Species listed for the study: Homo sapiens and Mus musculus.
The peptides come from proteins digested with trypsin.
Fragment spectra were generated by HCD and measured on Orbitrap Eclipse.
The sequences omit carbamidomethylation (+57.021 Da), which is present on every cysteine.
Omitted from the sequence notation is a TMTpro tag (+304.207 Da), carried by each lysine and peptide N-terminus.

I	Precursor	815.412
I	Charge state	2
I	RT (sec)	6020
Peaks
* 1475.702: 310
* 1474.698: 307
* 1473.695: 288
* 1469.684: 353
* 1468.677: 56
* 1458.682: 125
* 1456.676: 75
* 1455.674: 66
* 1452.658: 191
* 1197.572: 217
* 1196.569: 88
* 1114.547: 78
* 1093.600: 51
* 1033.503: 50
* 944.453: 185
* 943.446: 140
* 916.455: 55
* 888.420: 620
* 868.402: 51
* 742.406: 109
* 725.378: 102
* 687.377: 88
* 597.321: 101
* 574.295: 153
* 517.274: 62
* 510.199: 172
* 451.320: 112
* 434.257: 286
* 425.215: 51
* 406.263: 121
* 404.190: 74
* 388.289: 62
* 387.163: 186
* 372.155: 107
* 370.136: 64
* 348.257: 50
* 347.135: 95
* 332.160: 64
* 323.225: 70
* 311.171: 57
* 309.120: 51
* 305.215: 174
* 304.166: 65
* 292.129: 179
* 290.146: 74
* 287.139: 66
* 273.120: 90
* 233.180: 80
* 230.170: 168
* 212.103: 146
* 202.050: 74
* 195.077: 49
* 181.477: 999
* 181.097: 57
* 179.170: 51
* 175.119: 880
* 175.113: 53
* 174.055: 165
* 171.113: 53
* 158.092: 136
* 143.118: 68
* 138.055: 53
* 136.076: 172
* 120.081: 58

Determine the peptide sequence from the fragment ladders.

At charge 2+, a precursor m/z of 815.412 gives a neutral mass of 1628.809 Da.

We read the y series from the C-terminus, starting from water plus a proton (19.018):
y1 175.119: +156.101 = R
y2 290.146: +115.027 = D
y3 404.190: +114.044 = N
y4 517.274: +113.084 = L/I
y5 574.295: +57.021 = G
y6 687.377: +113.082 = L/I
y8 1033.503: +346.126 = a gap that fits C(+57.02) + W (order open)
y9 1196.569: +163.066 = Y
The last y ion falls 433.25 short of MH+, which corresponds to E with the terminal +304.21

Take a proton (1.007) as the start and read the b series from the N-terminus:
b1 434.257: +433.250 = E with the terminal +304.21
b2 597.321: +163.064 = Y
b3 725.378: +128.057 = Q
b 943.446: +218.068 = a gap that fits A + M(+15.99), or M + S (order open)

Putting the steps together: EYQ[218.068 Da]LGLNDR. This is not a full sequence. I and L are not distinguished.

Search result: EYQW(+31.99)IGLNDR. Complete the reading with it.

- W(+31.99): calculated 218.069, observed 218.068
Total: 1628.812 Da calculated, 1628.809 Da from the precursor.

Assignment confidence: good, 90%
Fragment matches:
- 136.08: imm Y
- 158.09: y1-NH3
- 175.12: y1
- 273.12: y2-NH3
- 290.15: y2
- 305.22: cleaved tag
- 387.16: y3-NH3
- 404.19: y3
- 406.26: a1
- 434.26: b1
- 510.20: int. YQW(+31.99)
- 517.27: y4
- 574.30: y5
- 597.32: b2
- 687.38: y6
- 725.38: b3
- 888.42: y7-NH3
- 943.45: b4
- 1033.50: y8
- 1196.57: y9